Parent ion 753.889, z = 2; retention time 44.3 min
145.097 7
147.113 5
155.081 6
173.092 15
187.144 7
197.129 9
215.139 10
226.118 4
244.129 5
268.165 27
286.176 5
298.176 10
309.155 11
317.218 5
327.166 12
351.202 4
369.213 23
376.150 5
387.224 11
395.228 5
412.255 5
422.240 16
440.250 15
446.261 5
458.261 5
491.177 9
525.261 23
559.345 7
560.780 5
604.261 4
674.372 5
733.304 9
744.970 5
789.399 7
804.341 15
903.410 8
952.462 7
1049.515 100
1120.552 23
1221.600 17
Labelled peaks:
147.11: y1
317.22: y3
446.26: y4
559.35: y5
674.37: y6
789.40: y7
952.46: y8
1049.52: y9
525.26: y9^2
1120.55: y10
560.78: y10^2
1221.60: y11
173.09: b2
286.18: b3
387.22: b4
458.26: b5
155.08: b2-H2O
268.17: b3-H2O
369.21: b4-H2O
440.25: b5-H2O
145.10: a2
187.14: int. TL-CO
197.13: int. TL-H2O
215.14: int. TL
376.15: int. PYN[Deamidated]
491.18: int. PYN[Deamidated]D
604.26: int. PYN[Deamidated]DL
733.30: int. PYN[Deamidated]DLE
Proposed peptide: ATLTAPYN[Deamidated]DLEAVK (confidence 99%)
Modifications: deamidation on N8 | Elemental formula: C67H107N15O24 | Calculated monoisotopic mass: 1505.7613 Da | Share of listed intensity explained: 79% | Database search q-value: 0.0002 | Protein match: Glutamate-1-semialdehyde 2,1-aminomutase (hemL, Q55665) | Protein's organism: Synechocystis sp. | Precursor neutral mass: 1505.763 Da

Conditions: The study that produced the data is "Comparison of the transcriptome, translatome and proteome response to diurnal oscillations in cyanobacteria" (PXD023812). This one is from Synechocystis sp. PCC 6803 substr. GT-I. Experimental condition: strain: PCC 6803 substrain GT-I; material: cells; medium: BG-11; setting: turbidostat photobioreactor, artificial day-night light regime, 7% CO2. Proteolysis was carried out with trypsin. Fragmentation: HCD; instrument: Q Exactive HF.